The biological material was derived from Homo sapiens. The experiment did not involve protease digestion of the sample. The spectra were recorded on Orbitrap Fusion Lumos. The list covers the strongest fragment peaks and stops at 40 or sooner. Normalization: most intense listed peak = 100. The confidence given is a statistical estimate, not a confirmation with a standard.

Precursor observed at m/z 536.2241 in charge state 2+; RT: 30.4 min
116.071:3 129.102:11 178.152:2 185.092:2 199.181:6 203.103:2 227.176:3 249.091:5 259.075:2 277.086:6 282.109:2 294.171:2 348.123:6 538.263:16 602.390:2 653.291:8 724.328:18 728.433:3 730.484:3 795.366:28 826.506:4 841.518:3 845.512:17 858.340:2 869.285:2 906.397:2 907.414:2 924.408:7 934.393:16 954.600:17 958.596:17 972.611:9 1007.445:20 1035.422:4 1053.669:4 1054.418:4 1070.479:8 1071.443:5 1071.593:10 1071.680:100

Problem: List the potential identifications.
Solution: M[Oxidation]EAADYREA (secure, 99%)

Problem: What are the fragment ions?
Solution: 249.091: a2; 259.075: b2-18; 277.086: b2; 348.123: b3; 538.263: y4; 653.291: y5; 724.328: y6; 795.366: y7; 906.397: y8-18; 924.408: y8; 1071.443: prec
Probably co-isolated: ILDKKVEKV, 2+, precursor 536.34. Ions: 227.176: b2; 602.390: y5; 730.484: y6; 826.506: b7; 845.512: y7; 954.600: b8; 958.596: y8